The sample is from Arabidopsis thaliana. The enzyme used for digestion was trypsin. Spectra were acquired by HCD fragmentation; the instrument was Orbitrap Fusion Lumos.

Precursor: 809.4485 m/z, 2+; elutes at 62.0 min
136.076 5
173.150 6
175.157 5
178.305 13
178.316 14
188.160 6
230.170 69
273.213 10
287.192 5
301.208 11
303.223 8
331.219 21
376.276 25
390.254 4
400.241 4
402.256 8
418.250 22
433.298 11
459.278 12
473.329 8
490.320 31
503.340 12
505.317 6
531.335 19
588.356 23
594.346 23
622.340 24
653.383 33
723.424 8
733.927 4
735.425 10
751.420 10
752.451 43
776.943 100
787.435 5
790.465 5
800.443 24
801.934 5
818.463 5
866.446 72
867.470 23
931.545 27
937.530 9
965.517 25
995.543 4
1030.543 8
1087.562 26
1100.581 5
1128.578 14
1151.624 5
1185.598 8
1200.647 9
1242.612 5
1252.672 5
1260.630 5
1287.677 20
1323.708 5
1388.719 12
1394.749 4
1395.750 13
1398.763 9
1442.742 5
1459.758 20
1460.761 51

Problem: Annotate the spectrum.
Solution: [(136.076, "immonium Y"), (230.170, "tag ion"), (303.223, "a1"), (331.219, "b1"), (376.276, "y1"), (390.254, "a2"), (400.241, "b2-18"), (418.250, "b2"), (433.298, "y2"), (490.320, "y3"), (503.340, "a3"), (531.335, "b3"), (588.356, "b4"), (653.383, "y4"), (723.424, "a5"), (735.425, "y5-17"), (751.420, "b5"), (752.451, "y5"), (800.443, "precursor-18^2"), (866.446, "b6"), (965.517, "b7"), (1030.543, "y7"), (1087.562, "y8"), (1100.581, "a8"), (1128.578, "b8"), (1185.598, "b9"), (1200.647, "y9"), (1242.612, "b10"), (1287.677, "y10")]

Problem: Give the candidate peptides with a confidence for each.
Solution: [+229.1629]-TSLGYDVYGGK[+229.1629] - 0.99

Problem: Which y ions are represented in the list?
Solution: y1, y2, y3, y4, y5, y7, y8, y9 and y10.

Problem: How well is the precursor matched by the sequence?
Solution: From the calculated m/z, 809.4481, an error of +0.5 ppm follows.